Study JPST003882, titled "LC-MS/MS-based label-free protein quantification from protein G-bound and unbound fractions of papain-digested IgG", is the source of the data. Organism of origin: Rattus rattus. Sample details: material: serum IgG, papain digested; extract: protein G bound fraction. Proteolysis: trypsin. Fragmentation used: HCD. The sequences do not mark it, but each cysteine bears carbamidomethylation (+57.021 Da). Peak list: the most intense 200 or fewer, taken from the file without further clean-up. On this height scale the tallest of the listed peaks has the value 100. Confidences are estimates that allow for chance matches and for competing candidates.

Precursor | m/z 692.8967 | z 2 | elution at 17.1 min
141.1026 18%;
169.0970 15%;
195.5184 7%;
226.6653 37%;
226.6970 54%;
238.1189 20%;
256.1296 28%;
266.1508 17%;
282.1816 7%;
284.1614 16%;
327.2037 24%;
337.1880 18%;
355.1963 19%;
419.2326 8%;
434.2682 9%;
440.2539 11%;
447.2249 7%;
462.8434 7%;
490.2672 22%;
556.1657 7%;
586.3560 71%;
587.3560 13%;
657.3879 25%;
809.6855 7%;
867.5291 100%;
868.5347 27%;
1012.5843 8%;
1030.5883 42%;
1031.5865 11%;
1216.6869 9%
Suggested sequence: APSVYPLAPGTALK, probability 90%
Elemental formula: C65H105N15O18
Precursor error: +1.9 ppm
Intensity explained: 76%
Cleavage: one end was not made by the enzyme
Marked peaks: 141.1026 [a(2)+], 169.0970 [b(2)+], 238.1189 [b(3)-H2O+], 256.1296 [b(3)+], 266.1508 [internal PSV-H2O], 282.1816 [internal PLA], 284.1614 [internal PSV], 327.2037 [a(4)+], 337.1880 [b(4)-H2O+], 355.1963 [b(4)+], 434.2682 [y(9)++], 447.2249 [internal PSVY], 586.3560 [y(6)+], 587.3560 [y(6)+ iso1], 657.3879 [y(7)+], 867.5291 [y(9)+], 868.5347 [y(9)+ iso1], 1012.5843 [y(10)-H2O+], 1030.5883 [y(10)+], 1031.5865 [y(10)+ iso1], 1216.6869 [y(12)+]